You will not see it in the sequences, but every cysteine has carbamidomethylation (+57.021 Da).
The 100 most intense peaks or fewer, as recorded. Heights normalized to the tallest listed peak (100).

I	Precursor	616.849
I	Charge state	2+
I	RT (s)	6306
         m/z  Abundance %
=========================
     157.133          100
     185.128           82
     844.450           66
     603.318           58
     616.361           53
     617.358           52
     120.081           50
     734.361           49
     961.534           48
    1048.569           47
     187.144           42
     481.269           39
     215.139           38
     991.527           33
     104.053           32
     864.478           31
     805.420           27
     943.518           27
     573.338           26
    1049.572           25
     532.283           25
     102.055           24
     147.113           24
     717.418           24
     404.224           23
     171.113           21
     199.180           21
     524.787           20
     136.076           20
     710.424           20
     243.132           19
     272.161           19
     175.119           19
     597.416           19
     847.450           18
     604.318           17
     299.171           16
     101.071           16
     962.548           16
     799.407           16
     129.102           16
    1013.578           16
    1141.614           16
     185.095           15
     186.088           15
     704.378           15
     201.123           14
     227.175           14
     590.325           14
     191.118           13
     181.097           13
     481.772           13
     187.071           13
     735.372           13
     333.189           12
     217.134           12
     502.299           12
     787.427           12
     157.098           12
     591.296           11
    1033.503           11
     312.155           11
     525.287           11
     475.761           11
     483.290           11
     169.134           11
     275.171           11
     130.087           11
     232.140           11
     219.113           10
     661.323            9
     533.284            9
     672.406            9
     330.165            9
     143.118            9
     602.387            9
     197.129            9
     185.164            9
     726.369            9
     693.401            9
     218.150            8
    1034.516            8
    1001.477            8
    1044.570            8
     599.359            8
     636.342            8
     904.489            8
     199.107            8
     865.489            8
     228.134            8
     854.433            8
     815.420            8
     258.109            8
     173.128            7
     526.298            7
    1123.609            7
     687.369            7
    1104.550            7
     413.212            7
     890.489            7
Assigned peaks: 147.113 -> y_1 +K | 275.171 -> y_2 +Q | 602.387 -> y_5 +TLL | 717.418 -> y_6 +D | 864.478 -> y_7 +F | 961.534 -> y_8 +P | 481.269 -> y_8++ | 1048.569 -> y_9 +S | 524.787 -> y_9++ | 185.128 -> b_2 +AI | 272.161 -> b_3 +S | 129.102 -> y_1-H2O | 130.087 -> y_1-NH3 | 847.450 -> y_7-NH3 | 943.518 -> y_8-H2O | 157.133 -> a_2 | 312.155 -> DTL-H2O internal | 330.165 -> DTL internal | 687.369 -> PFDTLL internal | 101.071 -> imm Q | 120.081 -> imm F | 481.772 -> y_8++ isotope | 525.287 -> y_9++ isotope | 865.489 -> y_7 isotope | 1049.572 -> y_9 isotope
Assignment: AISPFDTLLQK [tentative] or ALSPFDTLLQK [tentative]
Mass alone cannot separate the I and L versions.
Neutral mass: 1231.683 Da
Likely also present: TIEESLAAGELMAQATGR, 3+, precursor 616.64. Ions: 175.119 -> y_1 | 215.139 -> b_2 | 232.140 -> y_2 | 333.189 -> y_3 | 404.224 -> y_4 | 532.283 -> y_5 | 603.318 -> y_6 | 734.361 -> y_7 | 815.420 -> b_8 | 1001.477 -> b_10 | 1033.503 -> y_10 | 1104.550 -> y_11

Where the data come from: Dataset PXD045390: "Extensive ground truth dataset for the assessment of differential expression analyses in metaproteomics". FASP (pure cultures, matrix 1) or S-Trap (matrices 2, 3) lysis and tryptic digestion, C18 desalting; peptides mixed at defined ratios; 1 µg on 75 cm C18 nanoLC, 140 min gradient, Orbitrap Exploris 480 DDA top15. The proteins had been digested by trypsin. Acquisition: HCD on Orbitrap Exploris 480.